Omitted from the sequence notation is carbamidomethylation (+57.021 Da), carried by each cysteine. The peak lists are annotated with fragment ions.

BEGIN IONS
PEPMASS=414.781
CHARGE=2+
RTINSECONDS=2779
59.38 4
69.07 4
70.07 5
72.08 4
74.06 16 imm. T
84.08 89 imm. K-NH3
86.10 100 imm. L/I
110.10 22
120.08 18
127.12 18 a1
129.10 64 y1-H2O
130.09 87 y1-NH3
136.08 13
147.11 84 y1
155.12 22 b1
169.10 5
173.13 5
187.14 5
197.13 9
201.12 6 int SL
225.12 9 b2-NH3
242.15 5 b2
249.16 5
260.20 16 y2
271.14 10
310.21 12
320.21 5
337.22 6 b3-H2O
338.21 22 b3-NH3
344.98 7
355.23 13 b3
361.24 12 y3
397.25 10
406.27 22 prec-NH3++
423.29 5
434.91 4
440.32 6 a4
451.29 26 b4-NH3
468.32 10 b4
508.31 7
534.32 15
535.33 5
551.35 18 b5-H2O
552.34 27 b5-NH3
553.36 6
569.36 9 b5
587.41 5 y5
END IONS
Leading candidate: (+26)-KSLITIK
Estimated confidence: probable, 90%
Monoisotopic mass: 827.5480 Da | Backbone bonds with an ion: 6 of 6 | Protein's organism: Streptococcus pneumoniae | Order not fixed by the main ion series: none

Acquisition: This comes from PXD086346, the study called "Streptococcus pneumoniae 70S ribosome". The sample is from Streptococcus pneumoniae TIGR4. Experimental condition: strain: TIGR4; material: purified 70S ribosome; genotype: wild type; extract: in-gel trypsin digest, three gel slices. Digested with trypsin. MS/MS acquired on Q Exactive HF.